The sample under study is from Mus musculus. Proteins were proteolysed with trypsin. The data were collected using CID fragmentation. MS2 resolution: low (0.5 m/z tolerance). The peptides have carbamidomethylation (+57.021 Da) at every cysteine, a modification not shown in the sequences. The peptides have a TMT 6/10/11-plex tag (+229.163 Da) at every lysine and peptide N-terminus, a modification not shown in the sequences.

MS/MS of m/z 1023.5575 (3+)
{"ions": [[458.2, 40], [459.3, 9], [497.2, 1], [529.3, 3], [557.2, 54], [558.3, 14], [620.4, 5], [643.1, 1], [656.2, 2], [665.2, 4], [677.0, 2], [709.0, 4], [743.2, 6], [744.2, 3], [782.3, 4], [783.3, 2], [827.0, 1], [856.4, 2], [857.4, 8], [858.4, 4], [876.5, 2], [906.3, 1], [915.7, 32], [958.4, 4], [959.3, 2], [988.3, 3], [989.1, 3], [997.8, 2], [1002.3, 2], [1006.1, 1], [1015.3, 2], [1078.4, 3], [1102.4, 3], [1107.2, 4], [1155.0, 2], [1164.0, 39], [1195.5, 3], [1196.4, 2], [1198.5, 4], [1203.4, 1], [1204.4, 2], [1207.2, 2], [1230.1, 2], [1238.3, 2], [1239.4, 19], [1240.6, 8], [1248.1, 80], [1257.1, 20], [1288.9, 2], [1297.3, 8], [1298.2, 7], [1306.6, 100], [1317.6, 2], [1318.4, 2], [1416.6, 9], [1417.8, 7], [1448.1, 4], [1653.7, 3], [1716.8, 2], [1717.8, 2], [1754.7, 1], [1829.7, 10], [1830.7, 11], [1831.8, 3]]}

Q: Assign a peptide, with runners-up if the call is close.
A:
  TVVNTITGSTNVGDQLPTGQLSVVPWR (near certain)

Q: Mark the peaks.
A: y3 458.2; y3 13C 459.3; b3 529.3; y4 557.2; y4 13C 558.3; y11^2 620.4; y5 656.2; y12^2 677.0; y6 743.2; y7 856.4; b6 857.4; b6 13C 858.4; b16^2 915.7; b7 958.4; b7 13C 959.3; b9 1102.4; b21^2 1164.0; b22^2 1207.2; y11 1239.4; y11 13C 1240.6; b23-H2O^2 1248.1; b23^2 1257.1; b24-H2O^2 1297.3; b24^2 1306.6; b11 1317.6; b11 13C 1318.4; b12 1416.6; b12 13C 1417.8; b15 1716.8; b15 13C 1717.8; b16 1829.7; b16 13C 1830.7

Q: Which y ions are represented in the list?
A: y3, y4, y5, y6, y7, y11 and y12.